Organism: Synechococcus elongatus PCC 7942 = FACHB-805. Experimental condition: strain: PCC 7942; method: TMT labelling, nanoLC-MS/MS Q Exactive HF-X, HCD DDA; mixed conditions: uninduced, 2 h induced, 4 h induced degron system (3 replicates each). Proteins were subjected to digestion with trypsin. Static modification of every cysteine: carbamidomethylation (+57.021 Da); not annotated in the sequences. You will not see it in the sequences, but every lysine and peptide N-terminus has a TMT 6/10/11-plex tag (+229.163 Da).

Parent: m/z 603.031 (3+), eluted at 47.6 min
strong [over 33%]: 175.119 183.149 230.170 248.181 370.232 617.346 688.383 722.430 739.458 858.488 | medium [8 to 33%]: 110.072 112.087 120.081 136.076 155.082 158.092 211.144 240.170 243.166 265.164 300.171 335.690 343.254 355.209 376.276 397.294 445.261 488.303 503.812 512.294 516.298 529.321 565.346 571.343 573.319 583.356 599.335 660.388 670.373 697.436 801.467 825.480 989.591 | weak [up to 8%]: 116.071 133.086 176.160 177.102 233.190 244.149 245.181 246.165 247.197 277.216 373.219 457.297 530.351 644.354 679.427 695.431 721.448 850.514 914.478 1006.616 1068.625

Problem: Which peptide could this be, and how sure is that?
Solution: TNATAIGPIPLPTRR [secure]

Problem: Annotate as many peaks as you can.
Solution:
175.12,y1 +R
529.32,y4 +PTR
265.16,y4^2
739.46,y6 +PL
370.23,y6^2
1006.62,y9 +GPI
503.81,y9^2
445.26,b2 +TN
516.30,b3 +A
617.35,b4 +T
688.38,b5 +A
801.47,b6 +I
858.49,b7 +G
1068.63,b9 +PI
158.09,y1-NH3
512.29,y4-NH3
721.45,y6-H2O
722.43,y6-NH3
989.59,y9-NH3
599.34,b4-H2O
670.37,b5-H2O
488.30,a3
660.39,a5
155.08,internal GP
183.15,internal PI-CO
211.14,internal PI
355.21,internal PTR
565.35,internal PLPTR
112.09,imm. R-NH3
230.17,cleaved tag

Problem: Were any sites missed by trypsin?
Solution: n = 1; after R14.

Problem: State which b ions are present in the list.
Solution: b2, b3, b4, b5, b6, b7 and b9.

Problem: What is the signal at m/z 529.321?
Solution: What appears at m/z 529.321 is y4, namely the last 4 residues (PTRR), charge 1+.